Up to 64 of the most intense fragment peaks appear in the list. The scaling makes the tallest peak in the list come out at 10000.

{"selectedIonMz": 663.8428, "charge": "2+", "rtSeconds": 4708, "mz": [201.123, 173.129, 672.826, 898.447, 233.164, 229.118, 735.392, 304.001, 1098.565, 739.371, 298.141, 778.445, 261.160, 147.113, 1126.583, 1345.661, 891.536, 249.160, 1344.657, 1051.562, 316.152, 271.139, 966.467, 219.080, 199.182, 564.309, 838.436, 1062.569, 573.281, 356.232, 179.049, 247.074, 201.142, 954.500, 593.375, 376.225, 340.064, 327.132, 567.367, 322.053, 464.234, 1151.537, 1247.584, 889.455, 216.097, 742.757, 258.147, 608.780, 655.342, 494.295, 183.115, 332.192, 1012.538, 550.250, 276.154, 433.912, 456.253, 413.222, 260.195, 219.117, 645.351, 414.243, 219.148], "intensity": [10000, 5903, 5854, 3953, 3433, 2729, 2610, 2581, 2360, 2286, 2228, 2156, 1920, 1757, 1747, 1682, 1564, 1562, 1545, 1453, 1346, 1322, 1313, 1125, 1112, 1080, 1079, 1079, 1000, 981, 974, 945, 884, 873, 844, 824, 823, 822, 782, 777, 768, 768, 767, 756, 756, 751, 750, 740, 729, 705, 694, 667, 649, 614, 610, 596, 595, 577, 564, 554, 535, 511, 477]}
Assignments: 147.113 (y1), 276.154 (y2), 464.234 (y4), 735.392 (y7), 898.447 (y8), 1098.565 (y10), 229.118 (b2), 316.152 (b3), 258.147 (y2-H2O), 298.141 (b3-H2O), 201.123 (a2)
Proposed peptide: DISLYASLTSEK 0.99
Formula: C58H95N13O22; Calculated monoisotopic mass: 1325.6715 Da; Mass error: -0.3 ppm; Share of listed intensity explained: 31%; Backbone bonds with an ion: 7 of 11; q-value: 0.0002; Source protein: Microtubule associated protein 1B (MAP1B, A0A3Q1MTY6); Position in protein: 1753-1764; Measured neutral mass: 1325.671 Da

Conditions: The origin of the sample is Bos taurus. Experimental condition: material: hypothalamic arcuate nucleus. The enzyme used for digestion was trypsin. Instrument = Q Exactive HF; fragmentation = HCD.